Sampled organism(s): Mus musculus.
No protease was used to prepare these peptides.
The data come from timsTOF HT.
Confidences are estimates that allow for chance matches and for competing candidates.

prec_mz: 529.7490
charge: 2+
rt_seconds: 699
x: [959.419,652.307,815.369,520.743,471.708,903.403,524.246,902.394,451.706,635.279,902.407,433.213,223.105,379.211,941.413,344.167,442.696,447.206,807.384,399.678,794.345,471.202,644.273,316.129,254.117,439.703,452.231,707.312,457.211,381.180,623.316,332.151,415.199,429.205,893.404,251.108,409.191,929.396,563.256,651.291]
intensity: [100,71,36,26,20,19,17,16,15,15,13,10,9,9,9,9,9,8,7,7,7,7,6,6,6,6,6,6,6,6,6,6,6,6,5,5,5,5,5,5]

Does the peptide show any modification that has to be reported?
No, there is none to report.

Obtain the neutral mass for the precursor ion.
1057.483 Da, where the mass equals 2 times (m/z − 1.00728).

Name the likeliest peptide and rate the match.
VGSYQRDSF
Probability: 99%

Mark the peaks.
y4+: 524.246
y5+: 652.307
y6+: 815.369
y7+: 902.407
y7++: 451.706
y8+: 959.419
b8+: 893.404
b8++: 447.206
y4-NH3++: 254.117
y5-NH3+: 635.279
y6-NH3++: 399.678
y7-H2O++: 442.696
y8-H2O+: 941.413
y8-H2O++: 471.202
y8-NH3++: 471.708
p-H2O++: 520.743
int. YQRD: 563.256

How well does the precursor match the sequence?
The deviation from the calculated m/z of 529.7487 is +0.5 ppm.

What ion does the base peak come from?
Ion: y8+. m/z: 959.419. Corresponds to the last 8 residues (GSYQRDSF), charge 1+.